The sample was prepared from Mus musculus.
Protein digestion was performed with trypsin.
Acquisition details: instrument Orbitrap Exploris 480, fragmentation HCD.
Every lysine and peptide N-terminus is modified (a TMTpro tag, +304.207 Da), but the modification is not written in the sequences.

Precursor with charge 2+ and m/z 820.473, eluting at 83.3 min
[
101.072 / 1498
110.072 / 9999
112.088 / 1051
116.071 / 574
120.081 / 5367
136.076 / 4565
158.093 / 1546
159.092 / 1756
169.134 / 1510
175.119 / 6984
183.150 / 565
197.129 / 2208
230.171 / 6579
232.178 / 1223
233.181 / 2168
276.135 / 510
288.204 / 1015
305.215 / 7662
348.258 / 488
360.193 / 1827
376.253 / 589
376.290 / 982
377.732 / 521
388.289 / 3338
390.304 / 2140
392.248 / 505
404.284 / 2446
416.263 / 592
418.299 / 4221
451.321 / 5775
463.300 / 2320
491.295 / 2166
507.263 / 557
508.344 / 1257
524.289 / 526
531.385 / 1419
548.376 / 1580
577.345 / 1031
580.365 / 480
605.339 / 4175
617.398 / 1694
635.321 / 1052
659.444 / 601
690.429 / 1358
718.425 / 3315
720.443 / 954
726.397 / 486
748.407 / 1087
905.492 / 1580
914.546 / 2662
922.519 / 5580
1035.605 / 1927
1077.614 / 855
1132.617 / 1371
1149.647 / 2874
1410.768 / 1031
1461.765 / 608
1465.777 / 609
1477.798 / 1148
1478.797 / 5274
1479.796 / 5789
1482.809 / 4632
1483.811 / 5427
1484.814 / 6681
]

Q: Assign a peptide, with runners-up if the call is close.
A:
1. WNLPVYFQIR, probability 99%

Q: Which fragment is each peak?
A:
ion	m/z
intact tag	305.215
y1	175.119
y7	922.519
imm(F)	120.081
imm(Y)	136.076
b2	605.339
b3	718.425
y9	1149.647
b5	914.546
a1	463.300
b1	491.295
y8	1035.605
internal PVY	360.193
imm(W)	159.092
y7-NH3	905.492
y1-NH3	158.093
imm(Q)	101.072
y9-NH3	1132.617
a3	690.429
internal PVYFQI	748.407
internal PVYFQ	635.321
imm(R-NH3)	112.088
a2	577.345
y2	288.204
b6	1077.614
y3	416.263
internal PVYF	507.263
y5	726.397

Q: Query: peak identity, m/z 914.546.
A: m/z: 914.546 | Ion: b5 | Description: the first 5 residues (WNLPV), charge 1+

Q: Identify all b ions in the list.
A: b1, b2, b3, b5 and b6.

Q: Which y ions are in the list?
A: y1, y2, y3, y5, y7, y8 and y9.

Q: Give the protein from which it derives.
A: Conserved oligomeric Golgi complex subunit 2 (Cog2, Q921L5), residues 380 to 389.